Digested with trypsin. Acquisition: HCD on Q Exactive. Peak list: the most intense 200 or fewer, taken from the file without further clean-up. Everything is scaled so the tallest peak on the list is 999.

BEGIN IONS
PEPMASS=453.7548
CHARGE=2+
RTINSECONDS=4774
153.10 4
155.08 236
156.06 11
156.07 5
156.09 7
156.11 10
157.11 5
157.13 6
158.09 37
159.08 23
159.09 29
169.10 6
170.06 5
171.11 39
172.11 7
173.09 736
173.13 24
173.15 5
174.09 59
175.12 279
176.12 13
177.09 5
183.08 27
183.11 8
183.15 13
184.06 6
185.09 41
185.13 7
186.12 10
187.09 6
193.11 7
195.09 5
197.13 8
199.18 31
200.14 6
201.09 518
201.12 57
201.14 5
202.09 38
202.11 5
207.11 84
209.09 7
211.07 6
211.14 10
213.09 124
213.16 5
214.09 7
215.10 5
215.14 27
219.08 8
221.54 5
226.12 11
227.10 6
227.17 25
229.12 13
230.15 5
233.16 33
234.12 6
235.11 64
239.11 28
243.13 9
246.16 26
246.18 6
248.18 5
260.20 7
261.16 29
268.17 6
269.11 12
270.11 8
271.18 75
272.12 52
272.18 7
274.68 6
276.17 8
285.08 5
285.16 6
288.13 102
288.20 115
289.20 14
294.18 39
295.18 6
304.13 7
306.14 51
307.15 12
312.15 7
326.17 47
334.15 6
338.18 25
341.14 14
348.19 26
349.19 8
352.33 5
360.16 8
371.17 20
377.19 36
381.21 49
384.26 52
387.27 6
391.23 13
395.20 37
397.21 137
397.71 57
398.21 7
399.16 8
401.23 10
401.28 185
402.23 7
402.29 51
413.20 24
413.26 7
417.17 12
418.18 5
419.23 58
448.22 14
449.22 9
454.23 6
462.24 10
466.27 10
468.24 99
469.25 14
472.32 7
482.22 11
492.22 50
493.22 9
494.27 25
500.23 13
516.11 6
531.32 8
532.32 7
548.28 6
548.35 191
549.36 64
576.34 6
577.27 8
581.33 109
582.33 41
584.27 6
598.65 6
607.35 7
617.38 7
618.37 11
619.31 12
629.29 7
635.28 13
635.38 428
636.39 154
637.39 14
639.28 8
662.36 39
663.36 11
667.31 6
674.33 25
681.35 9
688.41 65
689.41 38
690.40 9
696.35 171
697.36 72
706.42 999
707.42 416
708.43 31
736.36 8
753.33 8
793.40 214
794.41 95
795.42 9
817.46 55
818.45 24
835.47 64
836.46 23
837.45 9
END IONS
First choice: AEASFLLR
Certainty: 0.99
Next best: none in contention
PTMs: none
Mass error: -2.2 ppm
Explained intensity: 66%
Backbone bonds with an ion: 7 of 7
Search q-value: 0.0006
Measured neutral mass: 905.495 Da
Residues the ladder does not order: none
Peaks accounted for:
175.12  y1
288.20  y2
401.28  y3
548.35  y4
274.68  y4++
635.38  y5
706.42  y6
835.47  y7
201.09  b2
272.12  b3
619.31  b6
157.11  y1-H2O
158.09  y1-NH3
271.18  y2-NH3
384.26  y3-NH3
531.32  y4-NH3
617.38  y5-H2O
688.41  y6-H2O
817.46  y7-H2O
183.08  b2-H2O
341.14  b4-H2O
173.09  a2
159.08  int. AS
199.18  int. LL-CO
207.11  int. SF-CO
227.17  int. LL
233.16  int. FL-CO
235.11  int. SF
261.16  int. FL
288.13  int. ASF-H2O
306.14  int. ASF
348.19  int. SFL
419.23  int. ASFL
174.09  a2 13C
176.12  y1 13C
202.09  b2 13C
289.20  y2 13C
307.15  int. ASF 13C
349.19  int. SFL 13C
402.29  y3 13C
549.36  y4 13C
636.39  y5 13C
637.39  y5 13C2
689.41  y6-H2O 13C
690.40  y6-H2O 13C2
707.42  y6 13C
708.43  y6 13C2